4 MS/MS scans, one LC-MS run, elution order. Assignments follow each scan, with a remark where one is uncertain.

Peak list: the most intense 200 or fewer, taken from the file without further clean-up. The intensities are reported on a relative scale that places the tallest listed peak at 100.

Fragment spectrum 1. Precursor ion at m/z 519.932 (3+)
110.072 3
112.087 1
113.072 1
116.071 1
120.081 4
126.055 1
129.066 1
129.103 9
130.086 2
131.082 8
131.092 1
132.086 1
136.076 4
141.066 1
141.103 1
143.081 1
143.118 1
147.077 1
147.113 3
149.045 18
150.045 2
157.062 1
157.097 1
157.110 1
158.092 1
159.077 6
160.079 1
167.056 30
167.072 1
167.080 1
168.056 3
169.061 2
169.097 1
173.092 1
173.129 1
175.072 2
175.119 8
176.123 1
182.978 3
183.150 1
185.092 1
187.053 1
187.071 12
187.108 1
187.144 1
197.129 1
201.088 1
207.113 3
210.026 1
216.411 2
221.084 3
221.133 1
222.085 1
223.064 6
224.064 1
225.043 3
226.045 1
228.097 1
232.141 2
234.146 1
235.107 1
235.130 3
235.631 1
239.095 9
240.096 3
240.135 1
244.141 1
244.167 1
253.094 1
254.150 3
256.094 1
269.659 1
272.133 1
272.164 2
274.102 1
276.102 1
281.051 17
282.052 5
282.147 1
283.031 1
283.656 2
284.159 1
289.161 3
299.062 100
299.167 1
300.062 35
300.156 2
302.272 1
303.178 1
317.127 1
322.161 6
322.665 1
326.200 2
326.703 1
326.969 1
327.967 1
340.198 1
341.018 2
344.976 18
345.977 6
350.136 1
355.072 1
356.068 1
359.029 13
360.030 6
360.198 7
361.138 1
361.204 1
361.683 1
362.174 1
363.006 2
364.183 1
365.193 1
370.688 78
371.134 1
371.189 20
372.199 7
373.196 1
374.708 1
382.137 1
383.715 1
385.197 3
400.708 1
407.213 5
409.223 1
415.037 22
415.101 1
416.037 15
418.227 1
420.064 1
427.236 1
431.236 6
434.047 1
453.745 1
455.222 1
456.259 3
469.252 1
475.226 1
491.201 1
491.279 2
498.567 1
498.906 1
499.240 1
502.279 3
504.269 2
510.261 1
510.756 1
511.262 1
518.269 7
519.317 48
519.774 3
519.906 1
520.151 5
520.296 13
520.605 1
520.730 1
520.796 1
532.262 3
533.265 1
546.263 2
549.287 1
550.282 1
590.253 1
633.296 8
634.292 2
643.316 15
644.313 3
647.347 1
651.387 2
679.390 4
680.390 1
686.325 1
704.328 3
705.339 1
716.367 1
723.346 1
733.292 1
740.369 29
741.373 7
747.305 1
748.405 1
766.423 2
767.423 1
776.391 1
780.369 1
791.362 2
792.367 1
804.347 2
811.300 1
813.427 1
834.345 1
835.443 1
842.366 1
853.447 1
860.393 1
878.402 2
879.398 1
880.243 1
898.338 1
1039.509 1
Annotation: immonium R-NH3 (112.09), y1-H2O (157.11), y1-NH3 (158.09), y1 (175.12), y1 isotope (176.12), y2 (232.14), b4++ (235.13), b4++ isotope (235.63), b2 (244.14), y3-NH3 (272.13), b5++ (283.66), b5++ isotope (284.16), y3 (289.16), b6++ (340.20), y4 (360.20), y4 isotope (361.20), b3 (372.20), b7-H2O++ (374.71), b7++ (383.72), b8-H2O++ (418.23), y5 (431.24), b9-H2O++ (453.75), b4 (469.25), y6 (518.27), y7 (633.30), b6 (679.39), b6 isotope (680.39), y8-H2O (686.33), y8 (704.33), b7-H2O (748.41), b7 (766.42), b7 isotope (767.42), y9 (791.36), y9 isotope (792.37), b8-H2O (835.44), b8 (853.45), y10-H2O (860.39), y10 (878.40), y10 isotope (879.40), b10 (1039.51)
Sequence: SRQPPLSSADSAAGGR selected as M+1, fairly confident, 90%
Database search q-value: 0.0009; Organism: Ectocarpus siliculosus

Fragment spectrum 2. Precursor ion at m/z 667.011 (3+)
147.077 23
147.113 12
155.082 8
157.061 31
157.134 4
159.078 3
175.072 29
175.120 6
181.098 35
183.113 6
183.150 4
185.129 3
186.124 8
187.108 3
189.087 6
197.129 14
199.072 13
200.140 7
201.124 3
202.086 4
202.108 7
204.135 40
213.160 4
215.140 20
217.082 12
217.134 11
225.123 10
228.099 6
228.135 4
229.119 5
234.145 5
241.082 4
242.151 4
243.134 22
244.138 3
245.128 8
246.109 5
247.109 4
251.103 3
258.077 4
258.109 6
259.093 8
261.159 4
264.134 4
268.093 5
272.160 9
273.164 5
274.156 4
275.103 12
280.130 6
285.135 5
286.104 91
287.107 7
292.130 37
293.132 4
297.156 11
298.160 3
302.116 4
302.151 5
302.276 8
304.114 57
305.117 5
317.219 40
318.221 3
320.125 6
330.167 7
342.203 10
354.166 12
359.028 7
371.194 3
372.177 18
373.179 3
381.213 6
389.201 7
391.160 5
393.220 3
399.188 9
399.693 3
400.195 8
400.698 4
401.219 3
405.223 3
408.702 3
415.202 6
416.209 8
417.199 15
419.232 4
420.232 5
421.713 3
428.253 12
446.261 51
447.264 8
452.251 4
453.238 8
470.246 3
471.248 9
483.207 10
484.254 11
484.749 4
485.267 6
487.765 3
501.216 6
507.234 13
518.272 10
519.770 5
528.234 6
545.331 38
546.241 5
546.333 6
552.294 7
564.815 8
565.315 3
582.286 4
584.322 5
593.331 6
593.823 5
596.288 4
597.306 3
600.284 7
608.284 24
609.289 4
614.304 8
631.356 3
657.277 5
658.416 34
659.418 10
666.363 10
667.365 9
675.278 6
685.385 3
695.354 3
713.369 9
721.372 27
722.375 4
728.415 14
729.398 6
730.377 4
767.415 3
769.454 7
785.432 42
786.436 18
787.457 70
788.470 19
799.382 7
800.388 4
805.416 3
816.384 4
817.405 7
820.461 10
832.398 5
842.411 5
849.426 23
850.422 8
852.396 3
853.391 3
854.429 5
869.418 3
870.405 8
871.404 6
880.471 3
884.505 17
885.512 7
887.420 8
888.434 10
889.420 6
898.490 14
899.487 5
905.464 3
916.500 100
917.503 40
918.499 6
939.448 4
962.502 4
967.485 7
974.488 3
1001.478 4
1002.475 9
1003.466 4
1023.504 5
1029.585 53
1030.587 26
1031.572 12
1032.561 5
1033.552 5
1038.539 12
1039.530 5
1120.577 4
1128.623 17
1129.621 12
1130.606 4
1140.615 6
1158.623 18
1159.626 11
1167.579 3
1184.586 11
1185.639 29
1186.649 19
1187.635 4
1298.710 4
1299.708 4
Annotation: y1 (147.11), y2 (234.15), a2 (264.13), b2-NH3 (275.10), b2 (292.13), b2 isotope (293.13), y3 (381.21), y7++ (393.22), y4 (518.27), y10++ (564.82), y10++ isotope (565.32), y11-H2O++ (584.32), y11++ (593.33), y5 (631.36), y13++ (685.39), y6 (728.42), y7-H2O (767.42), y7 (785.43), y7 isotope (786.44), a8 (842.41), b8-H2O (852.40), b8 (870.41), b8 isotope (871.40), y8 (884.51), y8 isotope (885.51), y9 (1031.57), y10 (1128.62), y10 isotope (1129.62), y11 (1185.64), y11 isotope (1186.65), y12 (1298.71), y12 isotope (1299.71)
Sequence: YQYSSALGPFVGPLHFSK selected as M+1, confident, 99%
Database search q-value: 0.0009; Organism: Ectocarpus siliculosus

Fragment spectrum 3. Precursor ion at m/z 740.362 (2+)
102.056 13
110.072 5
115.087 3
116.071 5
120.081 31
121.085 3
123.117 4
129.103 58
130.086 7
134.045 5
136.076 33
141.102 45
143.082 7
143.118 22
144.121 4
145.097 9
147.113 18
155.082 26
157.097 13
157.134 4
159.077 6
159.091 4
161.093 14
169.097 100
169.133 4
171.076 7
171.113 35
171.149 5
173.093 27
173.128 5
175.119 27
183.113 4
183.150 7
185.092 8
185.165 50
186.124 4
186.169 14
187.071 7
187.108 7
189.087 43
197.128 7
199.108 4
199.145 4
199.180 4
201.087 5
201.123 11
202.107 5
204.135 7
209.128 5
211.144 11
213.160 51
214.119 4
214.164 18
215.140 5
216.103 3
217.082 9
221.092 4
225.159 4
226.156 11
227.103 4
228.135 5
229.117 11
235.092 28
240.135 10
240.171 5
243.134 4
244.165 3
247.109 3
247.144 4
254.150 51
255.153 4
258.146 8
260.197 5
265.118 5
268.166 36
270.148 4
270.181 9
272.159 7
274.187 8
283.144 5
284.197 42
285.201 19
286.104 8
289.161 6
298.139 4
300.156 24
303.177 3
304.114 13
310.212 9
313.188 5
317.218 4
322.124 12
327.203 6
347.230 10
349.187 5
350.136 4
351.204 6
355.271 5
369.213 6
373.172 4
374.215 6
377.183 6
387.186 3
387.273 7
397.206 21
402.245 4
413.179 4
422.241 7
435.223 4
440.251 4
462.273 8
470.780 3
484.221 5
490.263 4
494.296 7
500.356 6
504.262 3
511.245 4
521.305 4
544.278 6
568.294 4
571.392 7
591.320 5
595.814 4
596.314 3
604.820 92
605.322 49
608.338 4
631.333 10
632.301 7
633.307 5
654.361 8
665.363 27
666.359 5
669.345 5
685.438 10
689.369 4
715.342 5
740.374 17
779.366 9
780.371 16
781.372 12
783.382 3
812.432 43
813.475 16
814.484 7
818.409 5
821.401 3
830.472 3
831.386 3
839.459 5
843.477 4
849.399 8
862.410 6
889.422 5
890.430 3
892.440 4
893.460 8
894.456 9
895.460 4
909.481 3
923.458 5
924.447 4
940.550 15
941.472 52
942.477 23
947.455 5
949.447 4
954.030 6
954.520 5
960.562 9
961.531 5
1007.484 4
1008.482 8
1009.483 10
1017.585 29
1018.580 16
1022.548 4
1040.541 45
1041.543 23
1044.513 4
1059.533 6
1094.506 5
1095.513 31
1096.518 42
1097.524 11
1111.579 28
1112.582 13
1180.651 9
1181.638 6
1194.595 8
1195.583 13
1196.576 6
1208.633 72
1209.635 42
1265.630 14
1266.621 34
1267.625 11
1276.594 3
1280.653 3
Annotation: immonium E (102.06), a2 (129.10), y1 (134.05), immonium Y (136.08), b2 (157.10), y2-H2O (217.08), y2 (235.09), b3 (270.18), y3-H2O (304.11), y3 (322.12), b4 (327.20), a5 (462.27), b5 (490.26), b6 (591.32), y6 (631.33), a8 (821.40), b8-H2O (831.39), b8 (849.40), y8 (889.42), y8 isotope (890.43), b10 (1059.53)
Sequence: GVIGYTEEPLVSTD, leaning, 70%

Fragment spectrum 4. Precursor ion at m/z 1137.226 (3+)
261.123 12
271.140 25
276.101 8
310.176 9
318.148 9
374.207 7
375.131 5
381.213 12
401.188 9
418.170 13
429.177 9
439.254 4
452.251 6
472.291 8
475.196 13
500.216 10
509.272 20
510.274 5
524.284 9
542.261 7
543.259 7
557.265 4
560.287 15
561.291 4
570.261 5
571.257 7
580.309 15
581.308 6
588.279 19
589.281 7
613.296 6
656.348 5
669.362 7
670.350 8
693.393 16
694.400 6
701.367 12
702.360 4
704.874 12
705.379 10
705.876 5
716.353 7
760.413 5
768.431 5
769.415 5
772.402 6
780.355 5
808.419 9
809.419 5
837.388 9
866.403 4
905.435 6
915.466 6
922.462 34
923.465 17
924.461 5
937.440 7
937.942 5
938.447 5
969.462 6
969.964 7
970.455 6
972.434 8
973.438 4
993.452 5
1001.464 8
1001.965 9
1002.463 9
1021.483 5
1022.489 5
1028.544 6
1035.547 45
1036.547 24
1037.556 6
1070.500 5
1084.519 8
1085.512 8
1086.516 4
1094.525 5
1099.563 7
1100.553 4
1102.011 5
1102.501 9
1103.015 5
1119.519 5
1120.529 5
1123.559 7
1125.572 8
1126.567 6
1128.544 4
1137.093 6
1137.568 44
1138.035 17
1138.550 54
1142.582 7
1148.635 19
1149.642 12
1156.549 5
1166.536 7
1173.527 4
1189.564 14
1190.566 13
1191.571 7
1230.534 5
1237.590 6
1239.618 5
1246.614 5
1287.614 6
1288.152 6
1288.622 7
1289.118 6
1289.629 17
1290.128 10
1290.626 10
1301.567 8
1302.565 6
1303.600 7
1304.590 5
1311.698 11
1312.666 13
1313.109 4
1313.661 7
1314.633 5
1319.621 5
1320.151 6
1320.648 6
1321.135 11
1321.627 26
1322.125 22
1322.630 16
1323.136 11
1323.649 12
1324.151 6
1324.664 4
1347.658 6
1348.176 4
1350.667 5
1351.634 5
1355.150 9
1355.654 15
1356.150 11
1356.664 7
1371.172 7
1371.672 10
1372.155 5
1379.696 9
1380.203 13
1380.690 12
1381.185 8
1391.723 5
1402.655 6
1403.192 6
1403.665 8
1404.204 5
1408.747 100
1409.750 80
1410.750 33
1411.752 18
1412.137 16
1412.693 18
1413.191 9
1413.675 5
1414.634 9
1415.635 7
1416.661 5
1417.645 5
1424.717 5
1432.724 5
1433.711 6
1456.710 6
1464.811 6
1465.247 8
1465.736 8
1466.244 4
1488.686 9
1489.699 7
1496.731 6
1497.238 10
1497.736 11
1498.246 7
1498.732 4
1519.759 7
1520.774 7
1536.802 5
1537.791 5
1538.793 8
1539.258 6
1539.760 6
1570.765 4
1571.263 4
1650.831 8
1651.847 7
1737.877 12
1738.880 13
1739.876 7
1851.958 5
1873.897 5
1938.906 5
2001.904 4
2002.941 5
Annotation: PY internal (261.12), b3 (271.14), QM(ox) internal (276.10), y2 (310.18), M(ox)GI internal (318.15), PYI internal (374.21), y3 (381.21), b4 (418.17), y4 (452.25), b5 (475.20), y5 (509.27), y5 isotope (510.27), b6-CH4SO (524.28), a6 (560.29), a6 isotope (561.29), b6-NH3 (571.26), y6 (580.31), y6 isotope (581.31), b6 (588.28), b6 isotope (589.28), y12++ (656.35), y7 (693.39), y7 isotope (694.40), b7 (701.37), y13++ (704.87), y13++ isotope (705.38), y13++ 2nd isotope (705.88), b8 (772.40), b14++ (780.36), y8 (808.42), y8 isotope (809.42), y9-NH3 (905.44), y9 (922.46), y9 isotope (923.47), y9 2nd isotope (924.46), b17++ (937.44), b17++ isotope (937.94), b17++ 2nd isotope (938.45), b18++ (1001.46), b18++ isotope (1001.97), b18++ 2nd isotope (1002.46), y10 (1035.55), y10 isotope (1036.55), y10 2nd isotope (1037.56), y11 (1148.64), y11 isotope (1149.64), y12 (1311.70), y24++ (1355.15), y24++ isotope (1355.65), y24++ 2nd isotope (1356.15), y13-NH3 (1391.72), y25-NH3++ (1403.19), y13 (1408.75), y13 isotope (1409.75), y13 2nd isotope (1410.75), y13 3rd isotope (1411.75), y14 (1536.80), y16 (1737.88), y16 isotope (1738.88), y16 2nd isotope (1739.88), b18 (2001.90)
Sequence: AAQM(ox)GILAMM(diox)VHEQLSNQPYIINDLAGAAYK, tentative, 50%; else AAQM(ox)GILAM(diox)MVHEQLSNQPYIINDLAGAAYK, tentative, 40%
Positional isomers that this scan does not fully resolve.
Organism: Ectocarpus siliculosus

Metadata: Source organism: Ectocarpus siliculosus. Sample details: strain: Ec32; material: histones from isolated nuclei; extract: acid-extracted histones, SDS-PAGE gel band, protease digest. Digestion protease: trypsin. Spectra were acquired by HCD fragmentation; the instrument was Q Exactive HF-X.